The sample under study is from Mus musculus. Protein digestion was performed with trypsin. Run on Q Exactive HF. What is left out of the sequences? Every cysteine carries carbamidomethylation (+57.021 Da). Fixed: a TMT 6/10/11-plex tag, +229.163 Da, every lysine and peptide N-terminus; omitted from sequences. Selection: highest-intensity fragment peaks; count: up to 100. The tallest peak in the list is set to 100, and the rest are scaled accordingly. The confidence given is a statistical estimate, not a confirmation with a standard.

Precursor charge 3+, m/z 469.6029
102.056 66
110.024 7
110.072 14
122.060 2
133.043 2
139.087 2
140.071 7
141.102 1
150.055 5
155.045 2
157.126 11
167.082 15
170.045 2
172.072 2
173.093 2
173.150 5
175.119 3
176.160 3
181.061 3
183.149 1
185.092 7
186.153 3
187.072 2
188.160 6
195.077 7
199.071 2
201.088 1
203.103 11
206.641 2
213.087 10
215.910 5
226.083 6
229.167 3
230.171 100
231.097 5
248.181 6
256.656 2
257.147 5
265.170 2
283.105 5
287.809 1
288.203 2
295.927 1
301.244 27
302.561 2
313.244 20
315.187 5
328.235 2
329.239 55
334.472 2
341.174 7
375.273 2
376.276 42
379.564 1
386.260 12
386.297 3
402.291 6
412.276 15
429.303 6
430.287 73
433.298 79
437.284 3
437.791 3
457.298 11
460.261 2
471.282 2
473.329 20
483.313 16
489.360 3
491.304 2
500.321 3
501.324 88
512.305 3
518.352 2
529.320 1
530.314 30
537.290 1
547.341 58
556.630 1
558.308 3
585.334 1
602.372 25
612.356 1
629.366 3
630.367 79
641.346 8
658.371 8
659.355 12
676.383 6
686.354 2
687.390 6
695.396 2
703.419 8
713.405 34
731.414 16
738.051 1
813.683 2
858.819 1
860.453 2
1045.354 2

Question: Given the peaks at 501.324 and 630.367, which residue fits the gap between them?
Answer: The peaks are 129.043 apart, matching glutamate (E) with residue mass 129.043.

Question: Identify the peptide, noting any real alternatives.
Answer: VTAETENGK (confidence 0.99)

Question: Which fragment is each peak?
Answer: {"y1": 376.276, "y2": 433.298, "y3": 547.341, "y4": 676.383, "b1": 329.239, "b2": 430.287, "b3": 501.324, "b4": 630.367, "b5": 731.414, "b6": 860.453, "y3-17": 530.314, "y4-18": 658.371, "y4-17": 659.355, "b2-18": 412.276, "b3-18": 483.313, "b4-18": 612.356, "b5-18": 713.405, "a1": 301.244, "a2": 402.291, "a3": 473.329, "a4": 602.372, "a5": 703.419, "int. NG": 172.072, "int. TA": 173.093, "int. AE": 201.088, "int. ET-28": 203.103, "int. ET-18": 213.087, "int. ET": 231.097, "imm E": 102.056, "cleaved tag": 230.171}